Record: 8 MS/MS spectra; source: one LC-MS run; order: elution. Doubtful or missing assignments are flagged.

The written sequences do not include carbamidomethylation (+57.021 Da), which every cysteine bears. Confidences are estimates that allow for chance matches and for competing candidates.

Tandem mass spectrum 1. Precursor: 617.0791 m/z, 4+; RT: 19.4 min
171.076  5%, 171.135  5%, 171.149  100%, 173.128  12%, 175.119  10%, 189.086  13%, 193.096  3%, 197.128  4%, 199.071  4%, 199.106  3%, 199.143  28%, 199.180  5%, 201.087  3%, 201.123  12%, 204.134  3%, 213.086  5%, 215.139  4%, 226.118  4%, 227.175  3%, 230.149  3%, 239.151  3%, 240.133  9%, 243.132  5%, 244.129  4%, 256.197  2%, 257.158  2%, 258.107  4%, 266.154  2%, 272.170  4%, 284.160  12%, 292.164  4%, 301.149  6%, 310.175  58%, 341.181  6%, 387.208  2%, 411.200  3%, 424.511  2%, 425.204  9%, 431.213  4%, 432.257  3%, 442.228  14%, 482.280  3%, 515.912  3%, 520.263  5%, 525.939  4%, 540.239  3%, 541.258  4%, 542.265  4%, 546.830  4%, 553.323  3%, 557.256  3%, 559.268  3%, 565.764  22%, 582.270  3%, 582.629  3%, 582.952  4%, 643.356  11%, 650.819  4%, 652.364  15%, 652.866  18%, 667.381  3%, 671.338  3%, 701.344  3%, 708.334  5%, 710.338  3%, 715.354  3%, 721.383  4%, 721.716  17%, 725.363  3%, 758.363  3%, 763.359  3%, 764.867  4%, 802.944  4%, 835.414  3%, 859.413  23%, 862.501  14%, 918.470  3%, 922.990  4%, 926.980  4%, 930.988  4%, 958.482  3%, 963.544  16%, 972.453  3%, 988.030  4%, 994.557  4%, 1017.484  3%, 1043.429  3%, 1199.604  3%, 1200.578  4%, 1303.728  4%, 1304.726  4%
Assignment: none found

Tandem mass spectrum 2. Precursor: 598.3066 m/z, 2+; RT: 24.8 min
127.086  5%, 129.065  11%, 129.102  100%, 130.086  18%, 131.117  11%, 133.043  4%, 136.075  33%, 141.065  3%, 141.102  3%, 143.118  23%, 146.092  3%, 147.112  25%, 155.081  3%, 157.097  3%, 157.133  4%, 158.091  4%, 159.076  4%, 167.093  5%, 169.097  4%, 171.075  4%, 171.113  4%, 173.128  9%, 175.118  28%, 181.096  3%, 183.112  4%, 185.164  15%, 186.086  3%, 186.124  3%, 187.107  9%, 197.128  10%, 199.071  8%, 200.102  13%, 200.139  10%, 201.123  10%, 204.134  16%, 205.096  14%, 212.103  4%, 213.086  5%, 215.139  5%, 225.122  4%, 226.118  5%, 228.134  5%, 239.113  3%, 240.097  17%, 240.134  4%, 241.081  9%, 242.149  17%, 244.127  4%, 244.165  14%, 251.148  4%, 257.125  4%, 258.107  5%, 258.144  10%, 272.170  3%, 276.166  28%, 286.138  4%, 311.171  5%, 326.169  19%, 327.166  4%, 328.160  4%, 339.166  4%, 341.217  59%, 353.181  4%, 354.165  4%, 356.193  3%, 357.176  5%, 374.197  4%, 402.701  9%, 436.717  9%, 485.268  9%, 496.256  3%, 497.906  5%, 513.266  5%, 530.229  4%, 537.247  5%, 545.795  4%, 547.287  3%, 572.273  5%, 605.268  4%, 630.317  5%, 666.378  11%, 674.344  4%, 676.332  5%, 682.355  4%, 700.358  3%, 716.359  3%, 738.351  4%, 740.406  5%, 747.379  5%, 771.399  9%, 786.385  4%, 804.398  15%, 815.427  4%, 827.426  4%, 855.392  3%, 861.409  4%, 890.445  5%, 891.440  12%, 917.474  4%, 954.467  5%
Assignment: LQQCPIDPPK
How sure: uncertain, 40%
Other candidates: anything else [uncertain, 60%]
Matched peaks:
147.112: y1
244.165: y2
341.217: y3
666.378: y6
954.467: y8
242.149: b2
855.392: b7
129.102: y1-H2O
130.086: y1-NH3
225.122: b2-NH3
353.181: b3-NH3
326.169: internal PID
133.043: immonium C(cam)

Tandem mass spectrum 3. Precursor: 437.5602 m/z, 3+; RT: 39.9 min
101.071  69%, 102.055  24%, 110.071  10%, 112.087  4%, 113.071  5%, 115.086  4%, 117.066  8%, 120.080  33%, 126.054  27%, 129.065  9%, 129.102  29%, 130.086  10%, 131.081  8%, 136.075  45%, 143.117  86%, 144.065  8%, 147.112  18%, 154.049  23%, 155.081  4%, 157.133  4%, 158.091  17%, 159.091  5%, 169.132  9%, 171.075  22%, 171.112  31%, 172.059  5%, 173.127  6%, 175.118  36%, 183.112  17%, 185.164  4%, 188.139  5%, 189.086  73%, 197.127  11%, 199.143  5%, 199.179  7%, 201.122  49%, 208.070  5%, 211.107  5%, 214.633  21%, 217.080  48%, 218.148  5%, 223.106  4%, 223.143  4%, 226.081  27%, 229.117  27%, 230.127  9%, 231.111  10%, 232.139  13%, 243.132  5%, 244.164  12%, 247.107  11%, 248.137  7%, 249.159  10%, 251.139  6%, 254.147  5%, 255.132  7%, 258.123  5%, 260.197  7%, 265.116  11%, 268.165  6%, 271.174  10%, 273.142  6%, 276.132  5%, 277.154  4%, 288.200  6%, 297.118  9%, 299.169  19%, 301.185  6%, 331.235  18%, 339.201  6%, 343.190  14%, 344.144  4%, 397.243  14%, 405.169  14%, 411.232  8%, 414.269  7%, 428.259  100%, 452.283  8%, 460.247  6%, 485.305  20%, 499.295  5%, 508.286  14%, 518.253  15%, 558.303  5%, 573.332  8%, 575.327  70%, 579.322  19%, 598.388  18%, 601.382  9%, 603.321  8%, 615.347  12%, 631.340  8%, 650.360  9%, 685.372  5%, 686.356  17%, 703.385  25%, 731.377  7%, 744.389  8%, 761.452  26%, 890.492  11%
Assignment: unknown

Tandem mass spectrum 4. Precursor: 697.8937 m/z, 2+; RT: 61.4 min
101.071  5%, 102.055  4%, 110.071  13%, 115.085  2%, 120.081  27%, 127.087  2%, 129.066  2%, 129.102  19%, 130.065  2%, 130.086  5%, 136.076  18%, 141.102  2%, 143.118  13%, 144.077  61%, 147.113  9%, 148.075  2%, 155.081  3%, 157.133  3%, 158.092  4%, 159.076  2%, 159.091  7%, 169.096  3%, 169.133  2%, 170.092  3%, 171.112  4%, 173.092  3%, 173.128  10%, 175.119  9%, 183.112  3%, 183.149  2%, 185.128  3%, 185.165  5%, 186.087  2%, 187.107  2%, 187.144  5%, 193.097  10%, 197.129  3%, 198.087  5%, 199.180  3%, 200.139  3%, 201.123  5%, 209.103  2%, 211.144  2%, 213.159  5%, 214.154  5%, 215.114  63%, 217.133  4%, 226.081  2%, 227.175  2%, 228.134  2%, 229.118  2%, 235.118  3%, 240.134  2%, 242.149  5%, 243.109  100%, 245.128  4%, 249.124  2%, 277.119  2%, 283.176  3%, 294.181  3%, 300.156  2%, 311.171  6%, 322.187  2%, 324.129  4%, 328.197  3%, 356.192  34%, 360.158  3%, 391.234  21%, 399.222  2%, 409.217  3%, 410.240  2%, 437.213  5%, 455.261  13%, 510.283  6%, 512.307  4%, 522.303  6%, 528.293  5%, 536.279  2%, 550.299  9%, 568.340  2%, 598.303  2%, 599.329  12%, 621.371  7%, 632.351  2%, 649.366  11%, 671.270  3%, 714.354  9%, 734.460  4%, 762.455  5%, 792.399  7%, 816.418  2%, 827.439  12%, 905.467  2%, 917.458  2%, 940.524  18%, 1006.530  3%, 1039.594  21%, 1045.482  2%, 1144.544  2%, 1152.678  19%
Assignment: no confident match

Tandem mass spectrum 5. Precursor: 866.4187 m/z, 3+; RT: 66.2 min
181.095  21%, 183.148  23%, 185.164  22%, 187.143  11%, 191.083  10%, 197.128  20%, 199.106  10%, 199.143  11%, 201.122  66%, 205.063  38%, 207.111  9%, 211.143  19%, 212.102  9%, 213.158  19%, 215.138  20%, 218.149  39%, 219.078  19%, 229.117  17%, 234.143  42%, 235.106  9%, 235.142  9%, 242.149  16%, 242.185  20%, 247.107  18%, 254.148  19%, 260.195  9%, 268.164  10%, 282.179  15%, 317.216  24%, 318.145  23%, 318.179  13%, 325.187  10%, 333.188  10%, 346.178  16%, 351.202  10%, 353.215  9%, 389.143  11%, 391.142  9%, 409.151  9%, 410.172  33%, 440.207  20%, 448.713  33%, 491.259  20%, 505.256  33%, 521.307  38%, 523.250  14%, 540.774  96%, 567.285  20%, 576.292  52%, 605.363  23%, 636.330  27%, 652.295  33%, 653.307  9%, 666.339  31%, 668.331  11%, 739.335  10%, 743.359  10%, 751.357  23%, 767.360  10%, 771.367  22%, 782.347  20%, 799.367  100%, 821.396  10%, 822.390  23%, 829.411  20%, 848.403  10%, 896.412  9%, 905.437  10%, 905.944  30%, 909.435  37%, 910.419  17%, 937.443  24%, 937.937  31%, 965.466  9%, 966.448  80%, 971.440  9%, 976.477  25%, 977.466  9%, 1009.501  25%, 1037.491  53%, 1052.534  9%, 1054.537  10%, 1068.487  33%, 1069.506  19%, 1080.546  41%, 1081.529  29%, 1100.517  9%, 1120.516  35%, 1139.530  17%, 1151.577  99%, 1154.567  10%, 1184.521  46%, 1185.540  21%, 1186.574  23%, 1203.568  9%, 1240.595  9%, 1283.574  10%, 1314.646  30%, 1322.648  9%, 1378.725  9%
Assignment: unassigned

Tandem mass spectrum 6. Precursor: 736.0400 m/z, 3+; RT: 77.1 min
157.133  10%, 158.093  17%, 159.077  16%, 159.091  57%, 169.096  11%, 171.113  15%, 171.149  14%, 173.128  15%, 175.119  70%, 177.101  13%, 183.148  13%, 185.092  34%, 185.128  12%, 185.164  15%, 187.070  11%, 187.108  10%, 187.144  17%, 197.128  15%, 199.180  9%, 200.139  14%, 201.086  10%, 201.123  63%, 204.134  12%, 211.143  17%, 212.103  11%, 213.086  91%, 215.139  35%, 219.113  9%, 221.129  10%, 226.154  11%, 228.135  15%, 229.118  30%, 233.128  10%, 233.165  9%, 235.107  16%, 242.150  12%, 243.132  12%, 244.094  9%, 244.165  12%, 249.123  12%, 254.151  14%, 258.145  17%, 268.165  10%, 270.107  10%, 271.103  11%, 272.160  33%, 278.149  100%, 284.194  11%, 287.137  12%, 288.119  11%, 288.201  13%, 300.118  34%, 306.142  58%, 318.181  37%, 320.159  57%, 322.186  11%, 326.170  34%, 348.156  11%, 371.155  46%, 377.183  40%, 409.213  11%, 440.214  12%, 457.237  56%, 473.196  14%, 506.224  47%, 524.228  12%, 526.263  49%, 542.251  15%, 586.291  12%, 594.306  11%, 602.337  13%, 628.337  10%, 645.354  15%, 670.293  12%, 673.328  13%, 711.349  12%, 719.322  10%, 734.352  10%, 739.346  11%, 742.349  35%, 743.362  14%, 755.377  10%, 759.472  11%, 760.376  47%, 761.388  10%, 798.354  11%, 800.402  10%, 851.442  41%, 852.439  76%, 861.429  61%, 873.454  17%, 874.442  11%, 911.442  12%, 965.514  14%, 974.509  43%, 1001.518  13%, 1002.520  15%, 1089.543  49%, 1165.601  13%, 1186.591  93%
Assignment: unknown

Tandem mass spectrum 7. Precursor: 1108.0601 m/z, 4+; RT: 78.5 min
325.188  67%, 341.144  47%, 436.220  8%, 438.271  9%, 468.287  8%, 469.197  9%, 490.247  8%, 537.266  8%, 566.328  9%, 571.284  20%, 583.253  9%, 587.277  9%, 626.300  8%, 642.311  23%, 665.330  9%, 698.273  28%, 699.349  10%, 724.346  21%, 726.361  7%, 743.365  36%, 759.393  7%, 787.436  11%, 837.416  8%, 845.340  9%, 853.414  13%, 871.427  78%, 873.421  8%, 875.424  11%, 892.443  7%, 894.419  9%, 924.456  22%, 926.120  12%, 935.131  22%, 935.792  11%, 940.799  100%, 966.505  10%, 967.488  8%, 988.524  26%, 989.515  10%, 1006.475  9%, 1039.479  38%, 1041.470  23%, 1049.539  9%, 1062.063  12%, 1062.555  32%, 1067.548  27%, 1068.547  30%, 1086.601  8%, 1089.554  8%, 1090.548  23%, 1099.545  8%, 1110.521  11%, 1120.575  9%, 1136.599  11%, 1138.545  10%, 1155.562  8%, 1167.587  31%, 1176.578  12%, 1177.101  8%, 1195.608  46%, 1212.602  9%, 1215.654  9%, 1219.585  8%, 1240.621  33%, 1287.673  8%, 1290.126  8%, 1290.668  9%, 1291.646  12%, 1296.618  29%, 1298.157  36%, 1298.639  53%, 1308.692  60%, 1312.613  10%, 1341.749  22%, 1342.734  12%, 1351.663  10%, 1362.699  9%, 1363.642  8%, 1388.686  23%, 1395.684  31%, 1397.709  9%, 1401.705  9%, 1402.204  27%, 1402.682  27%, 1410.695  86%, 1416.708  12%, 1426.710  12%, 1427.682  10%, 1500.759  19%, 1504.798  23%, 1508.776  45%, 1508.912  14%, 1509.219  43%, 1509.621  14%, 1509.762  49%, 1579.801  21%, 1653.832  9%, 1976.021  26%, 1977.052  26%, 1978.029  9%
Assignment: unidentified

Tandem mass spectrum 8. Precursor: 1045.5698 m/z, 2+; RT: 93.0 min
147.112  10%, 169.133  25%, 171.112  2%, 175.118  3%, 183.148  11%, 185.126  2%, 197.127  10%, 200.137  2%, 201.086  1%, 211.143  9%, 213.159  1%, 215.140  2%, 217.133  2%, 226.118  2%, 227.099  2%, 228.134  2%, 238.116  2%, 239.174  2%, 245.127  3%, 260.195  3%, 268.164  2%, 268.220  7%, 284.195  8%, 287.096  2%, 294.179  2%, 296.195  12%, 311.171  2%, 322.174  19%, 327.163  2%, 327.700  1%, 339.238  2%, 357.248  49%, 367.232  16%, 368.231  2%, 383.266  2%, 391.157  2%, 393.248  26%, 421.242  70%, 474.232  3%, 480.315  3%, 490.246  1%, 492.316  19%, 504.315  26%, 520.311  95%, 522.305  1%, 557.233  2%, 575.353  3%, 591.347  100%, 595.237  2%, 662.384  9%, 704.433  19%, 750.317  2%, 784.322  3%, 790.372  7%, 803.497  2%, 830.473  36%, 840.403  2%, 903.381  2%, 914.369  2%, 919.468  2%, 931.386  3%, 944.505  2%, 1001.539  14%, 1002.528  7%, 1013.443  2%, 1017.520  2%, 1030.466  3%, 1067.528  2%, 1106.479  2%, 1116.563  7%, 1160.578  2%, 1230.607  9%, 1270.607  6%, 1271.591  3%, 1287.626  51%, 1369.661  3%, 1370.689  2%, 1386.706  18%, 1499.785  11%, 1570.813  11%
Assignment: unknown

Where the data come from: The material is from Phaeodactylum tricornutum. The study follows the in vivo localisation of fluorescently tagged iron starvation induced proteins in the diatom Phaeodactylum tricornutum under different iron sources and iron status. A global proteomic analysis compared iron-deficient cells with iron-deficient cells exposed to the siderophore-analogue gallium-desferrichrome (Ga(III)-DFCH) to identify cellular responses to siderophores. Cells grown in Mf medium, then 3 days iron-deficient ± 1 µM Ga(III)-DFCH; sonication with digitonin, acetone precipitation, trypsin digestion, ZipTip desalting; nanoLC C18 50 cm, 2 h gradient, Q Exactive Plus, HCD Top20 DDA. The sample: material: cells. enzyme=trypsin. Acquisition was done on Q Exactive Plus.